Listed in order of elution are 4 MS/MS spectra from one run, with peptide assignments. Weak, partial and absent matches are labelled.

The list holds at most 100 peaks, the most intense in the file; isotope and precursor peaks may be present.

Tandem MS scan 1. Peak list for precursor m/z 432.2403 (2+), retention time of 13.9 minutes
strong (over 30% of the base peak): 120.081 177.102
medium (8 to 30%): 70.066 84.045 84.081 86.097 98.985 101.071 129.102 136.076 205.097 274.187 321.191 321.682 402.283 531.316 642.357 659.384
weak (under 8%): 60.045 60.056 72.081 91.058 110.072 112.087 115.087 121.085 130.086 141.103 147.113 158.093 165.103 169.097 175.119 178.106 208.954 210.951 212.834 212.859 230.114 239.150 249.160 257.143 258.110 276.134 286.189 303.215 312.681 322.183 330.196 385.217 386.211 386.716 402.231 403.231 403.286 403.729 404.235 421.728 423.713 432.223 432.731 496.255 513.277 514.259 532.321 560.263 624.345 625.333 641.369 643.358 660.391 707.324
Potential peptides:
#1 GFQEVRK (0.80)
Ions assigned:
177.102 → a2
120.081 → immonium F
659.384 → y5
101.071 → immonium Q
402.283 → y3
321.682 → y5-17^2
321.191 → y5-18^2
642.357 → y5-17
84.081 → immonium K-17
205.097 → b2
129.102 → y1-18
84.045 → immonium E-18
178.106 → a2 isotope
303.215 → y2
660.391 → y5 isotope
147.113 → y1
286.189 → y2-17
72.081 → immonium V
130.086 → y1-17
258.110 → internal-QE
513.277 → internal-QEVR
121.085 → immonium F isotope
641.369 → y5-18
112.087 → immonium R-17
330.196 → y5^2
276.134 → internal-FQ
403.286 → y3 isotope
322.183 → y5-17^2 isotope
385.217 → internal-EVR
230.114 → internal-QE-28
643.358 → y5-17 isotope

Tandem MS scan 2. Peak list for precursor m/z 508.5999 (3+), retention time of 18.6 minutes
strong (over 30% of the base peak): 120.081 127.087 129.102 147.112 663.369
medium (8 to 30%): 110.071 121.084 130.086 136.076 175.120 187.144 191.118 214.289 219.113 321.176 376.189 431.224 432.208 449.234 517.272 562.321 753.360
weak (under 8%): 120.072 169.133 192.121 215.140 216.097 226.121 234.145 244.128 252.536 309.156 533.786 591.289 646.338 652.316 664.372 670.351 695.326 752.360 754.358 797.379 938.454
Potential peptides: unknown

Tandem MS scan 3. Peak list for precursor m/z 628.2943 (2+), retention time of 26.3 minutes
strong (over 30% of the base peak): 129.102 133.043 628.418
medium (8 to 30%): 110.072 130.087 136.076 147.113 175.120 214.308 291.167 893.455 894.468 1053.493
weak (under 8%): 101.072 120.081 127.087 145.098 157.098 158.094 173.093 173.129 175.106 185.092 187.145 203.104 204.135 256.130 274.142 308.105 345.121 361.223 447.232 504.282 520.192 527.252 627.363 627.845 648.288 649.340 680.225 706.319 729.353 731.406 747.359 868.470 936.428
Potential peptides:
#1 TTC(cam)PFC(cam)DKVK (0.80)
Ions assigned:
133.043 → immonium C(cam)
129.102 → y1-18
893.455 → y7
130.087 → y1-17
147.113 → y1
1053.493 → y8
203.104 → b2
175.106 → a2
447.232 → y7^2
648.288 → internal-PFC(cam)DK
527.252 → y8^2
649.340 → y5
185.092 → b2-18
520.192 → internal-PFC(cam)D
345.121 → b3-18
120.081 → immonium F

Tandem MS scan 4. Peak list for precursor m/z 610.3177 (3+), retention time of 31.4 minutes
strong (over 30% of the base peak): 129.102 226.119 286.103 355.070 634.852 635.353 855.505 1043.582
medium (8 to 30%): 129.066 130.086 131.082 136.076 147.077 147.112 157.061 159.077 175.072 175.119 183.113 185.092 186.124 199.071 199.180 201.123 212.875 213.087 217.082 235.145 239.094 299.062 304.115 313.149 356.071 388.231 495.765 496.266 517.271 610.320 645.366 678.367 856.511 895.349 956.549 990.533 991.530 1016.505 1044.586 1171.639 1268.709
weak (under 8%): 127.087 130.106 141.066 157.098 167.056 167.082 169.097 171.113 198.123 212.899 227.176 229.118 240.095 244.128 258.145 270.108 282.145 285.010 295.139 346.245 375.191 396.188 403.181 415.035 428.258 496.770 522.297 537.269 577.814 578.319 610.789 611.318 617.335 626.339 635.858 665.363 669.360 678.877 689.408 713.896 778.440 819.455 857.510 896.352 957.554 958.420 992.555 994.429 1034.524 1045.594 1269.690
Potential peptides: no confident match

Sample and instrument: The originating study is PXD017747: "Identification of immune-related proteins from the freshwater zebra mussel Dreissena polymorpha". Species sampled: Dreissena polymorpha. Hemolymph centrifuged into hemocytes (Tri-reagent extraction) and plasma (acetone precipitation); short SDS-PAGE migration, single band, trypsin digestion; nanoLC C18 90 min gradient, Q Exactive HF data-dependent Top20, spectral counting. Protease for the digest: trypsin. Source instrument: Q Exactive HF.